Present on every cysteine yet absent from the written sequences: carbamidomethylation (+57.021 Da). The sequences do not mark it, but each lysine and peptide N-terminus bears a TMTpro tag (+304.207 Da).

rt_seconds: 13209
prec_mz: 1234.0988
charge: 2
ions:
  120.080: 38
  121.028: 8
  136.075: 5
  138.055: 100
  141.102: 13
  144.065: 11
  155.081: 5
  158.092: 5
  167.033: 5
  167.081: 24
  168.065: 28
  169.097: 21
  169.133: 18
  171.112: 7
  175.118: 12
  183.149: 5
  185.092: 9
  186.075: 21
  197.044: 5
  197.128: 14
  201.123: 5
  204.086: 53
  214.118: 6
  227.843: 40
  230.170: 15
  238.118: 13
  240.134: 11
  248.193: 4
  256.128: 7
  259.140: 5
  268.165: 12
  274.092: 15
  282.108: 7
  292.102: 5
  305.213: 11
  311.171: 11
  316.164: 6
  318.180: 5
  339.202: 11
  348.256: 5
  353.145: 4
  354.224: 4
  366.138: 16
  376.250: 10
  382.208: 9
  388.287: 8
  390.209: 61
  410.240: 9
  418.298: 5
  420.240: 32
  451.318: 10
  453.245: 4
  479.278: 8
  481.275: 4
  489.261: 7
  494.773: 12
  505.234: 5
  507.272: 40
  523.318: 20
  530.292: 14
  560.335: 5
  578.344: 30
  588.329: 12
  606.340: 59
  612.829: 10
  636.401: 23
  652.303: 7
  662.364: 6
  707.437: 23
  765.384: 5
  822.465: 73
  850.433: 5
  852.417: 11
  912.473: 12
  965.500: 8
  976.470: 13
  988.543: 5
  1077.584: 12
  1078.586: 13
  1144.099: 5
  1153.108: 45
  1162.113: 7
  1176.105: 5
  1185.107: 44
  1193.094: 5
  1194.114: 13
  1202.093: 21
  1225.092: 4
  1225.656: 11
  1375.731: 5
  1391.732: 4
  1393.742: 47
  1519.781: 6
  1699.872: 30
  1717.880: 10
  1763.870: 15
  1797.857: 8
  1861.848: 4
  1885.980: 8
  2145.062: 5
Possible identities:
- DSVPM(ox)GS(ph)PAFLLSLFDGGTR (99%)
Modifications: oxidation on M5 and phosphorylation on S7 | Elemental formula: C100[13C]7H169N24[15N]2O36PS | Error: +0.2 ppm | Backbone bonds with an ion: 14 of 19 | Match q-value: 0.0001 | Precursor neutral mass: 2466.183 Da
Fragment ions: y4 (390.209), b3 (606.340), y13 (1393.742), parent-H3PO4++ (1185.107), b2 (507.272), immonium F (120.080), b1 (420.240), a3 (578.344), parent-CH4SO++ (1202.093), y17-H3PO4 (1763.870), y10 (1078.586), b7-H3PO4 (976.470), b3-H2O (588.329), y1 (175.118), intact tag (305.213), y11 (1225.656), y8 (852.417), a2 (479.278), y9 (965.500), y17-CH4SO (1797.857), y6 (652.303), b2-H2O (489.261), y3-NH3 (316.164), y15-H3PO4 (1519.781), y13-H2O (1375.731), y7 (765.384), y5 (505.234), y1-NH3 (158.092), y2-NH3 (259.140), b5 (850.433), y17 (1861.848), parent-H2O++ (1225.092)

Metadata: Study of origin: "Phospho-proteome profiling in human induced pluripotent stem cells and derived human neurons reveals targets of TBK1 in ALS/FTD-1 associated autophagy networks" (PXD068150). The sample was prepared from Homo sapiens. Experimental condition: method: TMTpro 18-plex, Orbitrap HCD MS2. Proteolysis: trypsin. Frag. method: HCD.